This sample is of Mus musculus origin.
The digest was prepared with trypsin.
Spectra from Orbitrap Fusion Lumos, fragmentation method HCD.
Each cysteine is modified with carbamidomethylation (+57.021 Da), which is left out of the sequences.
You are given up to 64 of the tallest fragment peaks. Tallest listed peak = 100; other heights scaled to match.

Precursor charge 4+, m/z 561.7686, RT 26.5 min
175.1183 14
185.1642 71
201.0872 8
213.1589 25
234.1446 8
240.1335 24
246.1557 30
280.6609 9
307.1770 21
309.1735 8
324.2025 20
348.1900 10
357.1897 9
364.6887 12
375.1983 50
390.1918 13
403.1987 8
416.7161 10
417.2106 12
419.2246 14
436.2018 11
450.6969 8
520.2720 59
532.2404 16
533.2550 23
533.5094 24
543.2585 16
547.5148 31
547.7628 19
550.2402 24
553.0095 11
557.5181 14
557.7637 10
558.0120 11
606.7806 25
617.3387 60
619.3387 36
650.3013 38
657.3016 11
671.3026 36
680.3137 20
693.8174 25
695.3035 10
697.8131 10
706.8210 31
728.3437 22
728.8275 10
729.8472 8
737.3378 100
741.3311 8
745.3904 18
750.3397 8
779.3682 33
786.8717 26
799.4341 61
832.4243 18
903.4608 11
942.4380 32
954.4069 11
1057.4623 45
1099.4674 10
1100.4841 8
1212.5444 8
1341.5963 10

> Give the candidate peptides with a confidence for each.
(-17.03)-QKYEETHAELEASQK(+114.04)EAR - 0.99

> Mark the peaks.
* 175.1183 = y1
* 240.1335 = b2
* 246.1557 = y2
* 309.1735 = y4^2
* 357.1897 = y3-H2O
* 364.6887 = y5-NH3^2
* 375.1983 = y3
* 403.1987 = b3
* 416.7161 = y6^2
* 532.2404 = b4
* 550.2402 = b9^2
* 557.5181 = parent-NH3^4
* 557.7637 = parent-NH3^4+i
* 558.0120 = parent-NH3^4+2i
* 606.7806 = b10^2
* 617.3387 = y4
* 671.3026 = b11^2
* 697.8131 = b12-H2O^2
* 706.8210 = b12^2
* 741.3311 = b13-H2O^2
* 745.3904 = y5
* 750.3397 = b13^2
* 832.4243 = y6
* 903.4608 = y7
* 1099.4674 = b9
* 1212.5444 = b10
* 1341.5963 = b11

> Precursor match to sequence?
We calculate m/z 561.7686, so the error is -0.1 ppm.